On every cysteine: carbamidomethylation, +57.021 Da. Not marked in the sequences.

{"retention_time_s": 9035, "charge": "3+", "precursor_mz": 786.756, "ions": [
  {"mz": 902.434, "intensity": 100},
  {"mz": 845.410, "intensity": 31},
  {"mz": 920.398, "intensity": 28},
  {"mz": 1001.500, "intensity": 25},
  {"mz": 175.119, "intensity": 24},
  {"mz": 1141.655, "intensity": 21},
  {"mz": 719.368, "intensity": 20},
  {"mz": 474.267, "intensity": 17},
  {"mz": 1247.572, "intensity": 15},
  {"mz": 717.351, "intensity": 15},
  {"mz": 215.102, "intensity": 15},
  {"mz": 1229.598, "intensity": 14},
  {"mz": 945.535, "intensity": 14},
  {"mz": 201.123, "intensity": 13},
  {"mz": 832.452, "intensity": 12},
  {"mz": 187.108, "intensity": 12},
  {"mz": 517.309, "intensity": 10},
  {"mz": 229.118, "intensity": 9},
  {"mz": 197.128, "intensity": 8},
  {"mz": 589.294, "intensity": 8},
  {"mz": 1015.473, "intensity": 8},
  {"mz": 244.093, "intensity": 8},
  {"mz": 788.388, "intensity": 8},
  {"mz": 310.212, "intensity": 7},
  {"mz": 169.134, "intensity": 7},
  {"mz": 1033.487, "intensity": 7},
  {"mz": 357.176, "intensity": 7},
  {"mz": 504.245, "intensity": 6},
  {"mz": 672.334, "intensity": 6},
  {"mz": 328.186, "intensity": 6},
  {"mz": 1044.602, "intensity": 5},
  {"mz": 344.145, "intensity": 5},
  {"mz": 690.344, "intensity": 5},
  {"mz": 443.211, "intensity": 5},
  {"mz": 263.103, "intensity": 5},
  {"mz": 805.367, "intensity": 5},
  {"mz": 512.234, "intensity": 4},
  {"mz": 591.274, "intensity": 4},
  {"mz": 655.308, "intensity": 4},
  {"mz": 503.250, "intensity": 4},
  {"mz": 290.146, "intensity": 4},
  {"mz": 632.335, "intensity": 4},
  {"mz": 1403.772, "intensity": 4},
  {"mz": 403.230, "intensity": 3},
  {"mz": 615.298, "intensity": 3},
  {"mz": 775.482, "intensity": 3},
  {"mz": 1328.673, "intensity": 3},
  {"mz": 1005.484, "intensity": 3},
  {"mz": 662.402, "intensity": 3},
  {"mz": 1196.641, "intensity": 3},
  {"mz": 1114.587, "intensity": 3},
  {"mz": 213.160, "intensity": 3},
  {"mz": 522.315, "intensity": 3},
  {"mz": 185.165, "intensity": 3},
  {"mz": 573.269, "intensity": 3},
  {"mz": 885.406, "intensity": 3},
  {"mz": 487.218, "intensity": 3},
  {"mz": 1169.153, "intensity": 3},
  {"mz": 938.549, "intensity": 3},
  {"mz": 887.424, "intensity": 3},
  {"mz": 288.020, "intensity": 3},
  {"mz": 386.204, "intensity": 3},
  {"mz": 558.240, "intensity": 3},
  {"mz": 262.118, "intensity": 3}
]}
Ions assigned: {"175.119": "y1", "1141.655": "y11", "719.368": "y7", "215.102": "b2", "945.535": "y9", "832.452": "y8", "187.108": "a2", "517.309": "y5", "310.212": "int. PVL", "328.186": "int. VVE", "1044.602": "y10", "443.211": "b4", "632.335": "y6", "615.298": "b6", "262.118": "int. GGF"}
Top candidate: DVVETALDIGGFPVLLSDTAGLR
Estimated confidence: secure, 98%
Modifications: none
Monoisotopic mass: 2357.2478 Da
Matched intensity: 27%
Bonds covered: 11 of 22
Source protein: 5-taurinomethyluridine-[tRNA] synthase subunit GTPB3, mitochondrial (gtpbp3, A0A8C4GZX2)
Location: 296-318
Protein's organism: Dicentrarchus labrax
Order not fixed by the main ion series: D1-V2, V3-E4, T5-A6, L7-F12, T19-L22

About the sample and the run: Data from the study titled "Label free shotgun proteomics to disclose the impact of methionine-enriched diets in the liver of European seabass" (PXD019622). In terms of species, the sample is from Dicentrarchus labrax. Sample conditions: material: liver; time: 85 days of feeding. Enzyme: trypsin. Mass spectrometer used: Q Exactive.